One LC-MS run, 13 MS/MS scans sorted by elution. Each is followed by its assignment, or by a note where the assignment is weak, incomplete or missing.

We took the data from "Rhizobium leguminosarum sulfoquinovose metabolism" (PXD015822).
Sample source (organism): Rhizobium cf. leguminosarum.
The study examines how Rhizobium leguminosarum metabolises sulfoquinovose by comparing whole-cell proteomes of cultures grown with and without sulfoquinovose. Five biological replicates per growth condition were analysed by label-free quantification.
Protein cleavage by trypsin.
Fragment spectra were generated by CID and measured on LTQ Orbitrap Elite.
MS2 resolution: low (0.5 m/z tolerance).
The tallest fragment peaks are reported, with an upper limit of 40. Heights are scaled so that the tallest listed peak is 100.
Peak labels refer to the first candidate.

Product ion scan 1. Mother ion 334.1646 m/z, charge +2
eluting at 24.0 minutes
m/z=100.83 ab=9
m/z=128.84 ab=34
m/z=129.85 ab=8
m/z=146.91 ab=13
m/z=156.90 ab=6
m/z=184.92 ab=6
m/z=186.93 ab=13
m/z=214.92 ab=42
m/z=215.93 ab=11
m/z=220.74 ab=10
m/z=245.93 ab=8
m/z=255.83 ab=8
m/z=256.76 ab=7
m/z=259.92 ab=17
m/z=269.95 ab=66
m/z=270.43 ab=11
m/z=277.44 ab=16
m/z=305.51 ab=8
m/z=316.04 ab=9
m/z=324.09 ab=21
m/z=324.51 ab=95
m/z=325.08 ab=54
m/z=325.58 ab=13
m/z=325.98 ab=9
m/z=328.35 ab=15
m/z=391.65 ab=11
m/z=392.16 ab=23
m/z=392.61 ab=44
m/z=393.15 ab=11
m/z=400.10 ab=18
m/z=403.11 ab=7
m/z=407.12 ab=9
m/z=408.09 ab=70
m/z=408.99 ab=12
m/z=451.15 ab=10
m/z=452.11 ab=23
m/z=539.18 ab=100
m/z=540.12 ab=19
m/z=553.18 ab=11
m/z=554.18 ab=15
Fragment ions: {"y1 +K": 146.91, "y4 +GFG": 408.09, "y5 +M": 539.18, "y5++": 269.95, "y6++ +A": 305.51, "b2 +GA": 128.84, "b3 +M": 259.92, "y2-NH3": 186.93, "a2": 100.83, "precursor-H2O++": 325.08, "y4 iso1": 408.99, "y5 iso1": 540.12}
Possible sequences:
1. GAMGFGK	45%

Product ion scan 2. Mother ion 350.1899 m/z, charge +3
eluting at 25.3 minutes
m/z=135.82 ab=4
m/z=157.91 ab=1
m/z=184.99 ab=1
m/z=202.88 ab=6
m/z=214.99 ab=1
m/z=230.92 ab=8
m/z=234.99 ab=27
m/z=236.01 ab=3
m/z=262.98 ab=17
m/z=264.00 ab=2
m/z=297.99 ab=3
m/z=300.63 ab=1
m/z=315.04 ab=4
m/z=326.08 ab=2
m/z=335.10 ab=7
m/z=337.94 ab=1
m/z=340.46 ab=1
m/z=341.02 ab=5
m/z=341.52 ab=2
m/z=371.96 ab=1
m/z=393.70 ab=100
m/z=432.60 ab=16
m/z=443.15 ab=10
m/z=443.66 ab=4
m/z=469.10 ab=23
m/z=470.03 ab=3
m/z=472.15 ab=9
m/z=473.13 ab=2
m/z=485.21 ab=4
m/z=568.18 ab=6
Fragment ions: {"y4": 472.15, "y6++ +WK": 393.70, "y7++ +V": 443.15, "a2": 234.99, "b2 or y6+++": 262.98, "y4 iso1": 473.13}
Possible sequences:
1. YVWKPAER	90%
Modified residues: none; Mass error: -2.2 ppm; Matched intensity: 60%; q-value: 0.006; Residues whose order the peaks leave open: W3-K4, P5-R8

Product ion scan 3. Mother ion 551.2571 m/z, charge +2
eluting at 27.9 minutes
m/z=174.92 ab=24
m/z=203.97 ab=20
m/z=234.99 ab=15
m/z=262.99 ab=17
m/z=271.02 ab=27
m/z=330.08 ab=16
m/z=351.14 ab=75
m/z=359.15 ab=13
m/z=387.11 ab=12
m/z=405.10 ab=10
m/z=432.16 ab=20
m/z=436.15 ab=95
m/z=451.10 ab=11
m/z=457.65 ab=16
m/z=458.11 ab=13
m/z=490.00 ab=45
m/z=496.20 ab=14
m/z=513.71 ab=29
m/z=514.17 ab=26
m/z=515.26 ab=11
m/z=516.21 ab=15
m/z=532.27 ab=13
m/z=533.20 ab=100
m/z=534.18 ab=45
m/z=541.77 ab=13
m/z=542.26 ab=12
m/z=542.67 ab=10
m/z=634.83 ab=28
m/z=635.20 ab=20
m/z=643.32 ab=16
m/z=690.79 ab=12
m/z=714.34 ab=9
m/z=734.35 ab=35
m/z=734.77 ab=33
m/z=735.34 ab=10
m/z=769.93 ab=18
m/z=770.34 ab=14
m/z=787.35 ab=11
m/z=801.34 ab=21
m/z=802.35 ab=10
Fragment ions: no ion series assigned
Possible sequences: unknown

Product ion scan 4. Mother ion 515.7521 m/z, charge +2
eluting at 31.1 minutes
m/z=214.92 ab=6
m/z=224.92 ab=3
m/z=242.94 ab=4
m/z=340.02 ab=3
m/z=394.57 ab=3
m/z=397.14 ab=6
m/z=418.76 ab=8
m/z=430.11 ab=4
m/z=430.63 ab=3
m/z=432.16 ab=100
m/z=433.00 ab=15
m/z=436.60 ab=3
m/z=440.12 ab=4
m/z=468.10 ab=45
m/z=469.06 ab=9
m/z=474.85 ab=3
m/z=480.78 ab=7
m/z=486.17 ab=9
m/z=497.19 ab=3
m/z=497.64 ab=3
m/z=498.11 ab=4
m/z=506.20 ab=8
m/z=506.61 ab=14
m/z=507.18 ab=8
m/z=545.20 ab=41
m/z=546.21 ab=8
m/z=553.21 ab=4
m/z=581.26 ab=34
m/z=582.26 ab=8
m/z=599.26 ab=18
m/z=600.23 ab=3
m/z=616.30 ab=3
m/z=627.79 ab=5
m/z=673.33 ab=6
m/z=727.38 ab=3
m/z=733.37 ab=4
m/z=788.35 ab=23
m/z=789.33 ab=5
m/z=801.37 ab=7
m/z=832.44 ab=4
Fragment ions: no ion series assigned
Possible sequences: no peptide assigned

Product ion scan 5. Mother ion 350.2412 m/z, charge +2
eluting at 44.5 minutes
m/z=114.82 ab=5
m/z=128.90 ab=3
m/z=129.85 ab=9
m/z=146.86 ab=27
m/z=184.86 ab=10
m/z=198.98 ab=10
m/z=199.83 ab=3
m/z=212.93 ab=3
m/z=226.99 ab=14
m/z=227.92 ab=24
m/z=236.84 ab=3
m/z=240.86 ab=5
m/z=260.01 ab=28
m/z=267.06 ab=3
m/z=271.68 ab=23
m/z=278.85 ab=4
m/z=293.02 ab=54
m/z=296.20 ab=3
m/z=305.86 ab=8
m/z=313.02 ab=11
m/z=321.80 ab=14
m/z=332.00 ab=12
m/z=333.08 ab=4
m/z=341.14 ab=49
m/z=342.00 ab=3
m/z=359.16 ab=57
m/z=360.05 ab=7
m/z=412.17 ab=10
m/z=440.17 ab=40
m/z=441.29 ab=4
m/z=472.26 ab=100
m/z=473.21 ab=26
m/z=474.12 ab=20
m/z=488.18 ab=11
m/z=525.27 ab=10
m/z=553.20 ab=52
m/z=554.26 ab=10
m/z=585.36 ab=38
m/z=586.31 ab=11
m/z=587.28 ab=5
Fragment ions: {"y1 +K": 146.86, "y2 +I": 260.01, "y3 +V": 359.16, "y4 +L": 472.26, "y5 +L": 585.36, "y5++": 293.02, "y6++ +G": 321.80, "b2 +GG": 114.82, "b3 +L": 227.92, "b5 +LV": 440.17, "b6 +I": 553.20, "y1-H2O": 128.90, "a5": 412.17, "a6": 525.27, "y3 iso1": 360.05, "b5 iso1": 441.29, "y4 iso1": 473.21, "b6 iso1": 554.26, "y5 iso1": 586.31}
Possible sequences:
1. GGLLVIK	95%
Modified residues: none; Mass error: -1.7 ppm; Matched intensity: 71%; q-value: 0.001; Residues whose order the peaks leave open: none

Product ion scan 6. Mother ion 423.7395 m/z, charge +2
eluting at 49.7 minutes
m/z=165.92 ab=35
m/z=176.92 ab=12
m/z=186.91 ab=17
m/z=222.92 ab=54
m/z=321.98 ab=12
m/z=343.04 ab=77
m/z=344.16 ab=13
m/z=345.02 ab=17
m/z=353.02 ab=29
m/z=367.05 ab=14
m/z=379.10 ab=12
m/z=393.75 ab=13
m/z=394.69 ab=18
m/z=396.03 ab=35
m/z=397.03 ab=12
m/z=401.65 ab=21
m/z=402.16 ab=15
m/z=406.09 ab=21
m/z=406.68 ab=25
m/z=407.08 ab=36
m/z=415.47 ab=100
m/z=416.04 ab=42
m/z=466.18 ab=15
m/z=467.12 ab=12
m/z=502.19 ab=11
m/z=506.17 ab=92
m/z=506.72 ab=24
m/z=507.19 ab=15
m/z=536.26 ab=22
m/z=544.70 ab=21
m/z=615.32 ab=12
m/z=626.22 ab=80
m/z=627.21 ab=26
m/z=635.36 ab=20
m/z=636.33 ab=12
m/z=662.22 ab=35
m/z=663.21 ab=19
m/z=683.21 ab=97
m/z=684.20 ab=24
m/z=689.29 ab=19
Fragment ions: no ion series assigned
Possible sequences: unknown

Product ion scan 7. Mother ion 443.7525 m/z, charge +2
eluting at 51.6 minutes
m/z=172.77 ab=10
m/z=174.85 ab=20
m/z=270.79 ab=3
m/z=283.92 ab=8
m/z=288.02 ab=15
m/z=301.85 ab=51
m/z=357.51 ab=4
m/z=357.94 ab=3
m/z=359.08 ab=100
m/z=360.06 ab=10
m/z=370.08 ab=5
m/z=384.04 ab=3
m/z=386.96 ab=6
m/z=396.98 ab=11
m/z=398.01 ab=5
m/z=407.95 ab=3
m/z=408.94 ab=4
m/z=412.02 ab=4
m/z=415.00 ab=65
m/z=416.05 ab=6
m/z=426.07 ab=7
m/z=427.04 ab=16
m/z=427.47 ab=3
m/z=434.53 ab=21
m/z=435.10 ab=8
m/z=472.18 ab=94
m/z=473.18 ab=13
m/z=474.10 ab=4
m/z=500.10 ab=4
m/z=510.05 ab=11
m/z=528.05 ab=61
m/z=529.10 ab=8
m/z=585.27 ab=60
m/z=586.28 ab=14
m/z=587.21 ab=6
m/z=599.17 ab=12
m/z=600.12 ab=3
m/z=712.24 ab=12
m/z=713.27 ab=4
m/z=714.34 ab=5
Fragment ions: {"y1 +R": 174.85, "y2 +I": 288.02, "y3 +A": 359.08, "y4 +I": 472.18, "y5 +L": 585.27, "y6 +E": 714.34, "b2 +DG": 172.77, "b3 +E": 301.85, "b4 +L": 415.00, "b5 +I": 528.05, "b6 +A": 599.17, "b7 +I": 712.24, "b3-H2O": 283.92, "b4-H2O": 396.98, "b5-H2O": 510.05, "a5": 500.10, "precursor-H2O++": 434.53, "y3 iso1": 360.06, "b4 iso1": 416.05, "y4 iso1": 473.18, "b5 iso1": 529.10, "y5 iso1": 586.28, "b6 iso1": 600.12, "b7 iso1": 713.27}
Possible sequences:
1. DGELIAIR	95%
Modified residues: none; Mass error: -1.7 ppm; Matched intensity: 88%; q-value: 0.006; Residues whose order the peaks leave open: D1-G2

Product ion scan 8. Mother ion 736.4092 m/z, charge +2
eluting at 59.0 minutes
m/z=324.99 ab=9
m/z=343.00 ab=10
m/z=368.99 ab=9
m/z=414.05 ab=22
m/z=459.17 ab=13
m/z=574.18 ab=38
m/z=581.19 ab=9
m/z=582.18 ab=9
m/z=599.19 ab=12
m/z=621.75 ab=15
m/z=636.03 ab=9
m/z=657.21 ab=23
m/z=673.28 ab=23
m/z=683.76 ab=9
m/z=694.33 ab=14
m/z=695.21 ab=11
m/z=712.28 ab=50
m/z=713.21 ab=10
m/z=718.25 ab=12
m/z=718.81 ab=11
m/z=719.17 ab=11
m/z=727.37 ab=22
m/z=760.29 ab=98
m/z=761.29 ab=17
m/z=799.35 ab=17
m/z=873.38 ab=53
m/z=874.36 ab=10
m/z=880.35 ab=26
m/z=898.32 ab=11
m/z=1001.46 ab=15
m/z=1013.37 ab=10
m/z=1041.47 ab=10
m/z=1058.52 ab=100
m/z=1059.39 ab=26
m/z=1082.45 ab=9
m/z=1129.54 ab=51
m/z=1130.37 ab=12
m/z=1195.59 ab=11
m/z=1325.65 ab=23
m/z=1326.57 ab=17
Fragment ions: {"y8": 799.35, "b7": 673.28, "b10 +KTV": 1001.46, "b11 +G": 1058.52, "b12 +A": 1129.54, "b14 +PV": 1325.65, "b5-H2O": 414.05, "b11-NH3": 1041.47, "precursor-H2O++": 727.37, "b11 iso1": 1059.39, "b12 iso1": 1130.37, "b14 iso1": 1326.57}
Possible sequences:
1. ESSAGQLKTVGAPVK	40%

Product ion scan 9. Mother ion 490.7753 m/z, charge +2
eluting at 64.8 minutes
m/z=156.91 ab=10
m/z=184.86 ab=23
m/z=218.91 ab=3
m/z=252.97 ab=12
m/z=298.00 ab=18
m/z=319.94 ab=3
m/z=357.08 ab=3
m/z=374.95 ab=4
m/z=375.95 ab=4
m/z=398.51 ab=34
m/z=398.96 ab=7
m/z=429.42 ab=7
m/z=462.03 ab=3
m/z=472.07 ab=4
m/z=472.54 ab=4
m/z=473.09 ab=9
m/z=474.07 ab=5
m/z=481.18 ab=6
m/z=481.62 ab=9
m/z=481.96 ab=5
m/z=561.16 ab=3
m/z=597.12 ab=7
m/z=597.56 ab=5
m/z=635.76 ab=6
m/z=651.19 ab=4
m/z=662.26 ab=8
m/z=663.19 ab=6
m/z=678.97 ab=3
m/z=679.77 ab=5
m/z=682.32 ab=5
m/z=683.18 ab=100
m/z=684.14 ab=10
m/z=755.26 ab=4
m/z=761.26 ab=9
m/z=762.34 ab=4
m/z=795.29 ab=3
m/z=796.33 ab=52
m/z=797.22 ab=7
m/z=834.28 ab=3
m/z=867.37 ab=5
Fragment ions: {"y5": 683.18, "y6 +L": 796.33, "y6++": 398.51, "y7 +A": 867.37, "b2 +LA": 184.86, "b3 +L": 298.00, "b7": 834.28, "a2": 156.91, "precursor-H2O++": 481.62, "y5 iso1": 684.14, "y6 iso1": 797.22}
Possible sequences:
1. LALPFYEK	70%

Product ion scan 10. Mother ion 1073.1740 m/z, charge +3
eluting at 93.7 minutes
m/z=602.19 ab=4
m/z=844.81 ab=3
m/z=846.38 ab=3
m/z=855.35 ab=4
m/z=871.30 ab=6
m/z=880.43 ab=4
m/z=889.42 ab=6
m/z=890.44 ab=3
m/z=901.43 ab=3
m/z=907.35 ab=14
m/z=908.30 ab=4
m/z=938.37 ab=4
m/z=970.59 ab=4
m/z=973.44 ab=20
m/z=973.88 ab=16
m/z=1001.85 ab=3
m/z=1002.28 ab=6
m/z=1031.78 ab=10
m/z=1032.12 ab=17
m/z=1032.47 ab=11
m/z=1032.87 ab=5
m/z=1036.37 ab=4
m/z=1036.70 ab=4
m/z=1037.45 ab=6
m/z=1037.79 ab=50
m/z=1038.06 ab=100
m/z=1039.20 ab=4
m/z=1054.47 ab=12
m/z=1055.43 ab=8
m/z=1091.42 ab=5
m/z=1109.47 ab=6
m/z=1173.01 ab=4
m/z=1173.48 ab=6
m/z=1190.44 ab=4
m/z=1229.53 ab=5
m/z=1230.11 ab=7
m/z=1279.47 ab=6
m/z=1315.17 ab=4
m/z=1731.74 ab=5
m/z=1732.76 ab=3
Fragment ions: no ion series assigned
Possible sequences: unidentified

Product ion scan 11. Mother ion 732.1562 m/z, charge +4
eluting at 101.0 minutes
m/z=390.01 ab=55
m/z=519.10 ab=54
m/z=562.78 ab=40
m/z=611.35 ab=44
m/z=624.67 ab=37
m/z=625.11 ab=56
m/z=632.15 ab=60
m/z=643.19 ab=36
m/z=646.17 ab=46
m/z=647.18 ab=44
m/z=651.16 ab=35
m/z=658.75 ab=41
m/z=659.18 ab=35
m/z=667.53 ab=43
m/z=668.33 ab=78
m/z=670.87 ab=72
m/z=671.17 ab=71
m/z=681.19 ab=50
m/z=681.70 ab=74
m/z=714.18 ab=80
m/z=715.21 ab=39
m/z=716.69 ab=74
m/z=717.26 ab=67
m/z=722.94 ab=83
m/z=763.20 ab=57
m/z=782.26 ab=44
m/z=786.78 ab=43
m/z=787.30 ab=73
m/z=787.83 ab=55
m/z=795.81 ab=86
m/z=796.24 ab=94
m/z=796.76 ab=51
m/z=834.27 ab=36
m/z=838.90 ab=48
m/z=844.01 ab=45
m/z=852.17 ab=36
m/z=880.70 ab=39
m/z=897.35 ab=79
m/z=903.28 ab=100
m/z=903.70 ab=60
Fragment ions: no ion series assigned
Possible sequences: unknown

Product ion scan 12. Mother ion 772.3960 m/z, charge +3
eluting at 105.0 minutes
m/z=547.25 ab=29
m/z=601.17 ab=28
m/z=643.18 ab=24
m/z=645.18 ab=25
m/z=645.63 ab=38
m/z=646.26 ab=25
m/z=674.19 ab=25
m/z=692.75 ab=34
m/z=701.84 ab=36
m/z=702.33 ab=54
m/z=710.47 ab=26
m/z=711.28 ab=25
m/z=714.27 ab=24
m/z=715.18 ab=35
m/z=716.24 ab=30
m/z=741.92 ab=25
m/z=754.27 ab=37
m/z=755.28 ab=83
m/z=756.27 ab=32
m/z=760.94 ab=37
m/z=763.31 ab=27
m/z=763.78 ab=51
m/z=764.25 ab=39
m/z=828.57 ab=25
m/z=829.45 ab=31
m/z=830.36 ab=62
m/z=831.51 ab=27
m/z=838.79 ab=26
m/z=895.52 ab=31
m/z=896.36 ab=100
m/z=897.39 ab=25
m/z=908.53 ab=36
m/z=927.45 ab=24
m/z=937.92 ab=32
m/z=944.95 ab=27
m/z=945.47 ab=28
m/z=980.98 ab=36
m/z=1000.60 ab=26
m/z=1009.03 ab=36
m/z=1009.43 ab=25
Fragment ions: no ion series assigned
Possible sequences: not identified

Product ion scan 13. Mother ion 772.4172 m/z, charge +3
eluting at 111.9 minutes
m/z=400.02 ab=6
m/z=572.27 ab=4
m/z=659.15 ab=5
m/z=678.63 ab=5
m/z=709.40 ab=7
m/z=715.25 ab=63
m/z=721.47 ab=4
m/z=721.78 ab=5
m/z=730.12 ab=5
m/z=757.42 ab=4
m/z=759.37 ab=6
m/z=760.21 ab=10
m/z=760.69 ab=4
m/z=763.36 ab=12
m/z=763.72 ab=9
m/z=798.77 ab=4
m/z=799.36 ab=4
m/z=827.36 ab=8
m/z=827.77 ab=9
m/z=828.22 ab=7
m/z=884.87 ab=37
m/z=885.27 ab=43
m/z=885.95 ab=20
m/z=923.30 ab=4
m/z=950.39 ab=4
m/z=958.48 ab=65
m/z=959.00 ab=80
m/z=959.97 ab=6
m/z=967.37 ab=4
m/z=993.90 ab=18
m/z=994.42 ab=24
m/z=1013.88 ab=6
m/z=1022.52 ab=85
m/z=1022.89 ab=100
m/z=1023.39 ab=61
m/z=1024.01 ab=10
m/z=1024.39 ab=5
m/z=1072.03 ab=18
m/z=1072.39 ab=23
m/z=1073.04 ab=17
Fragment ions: no ion series assigned
Possible sequences: no confident match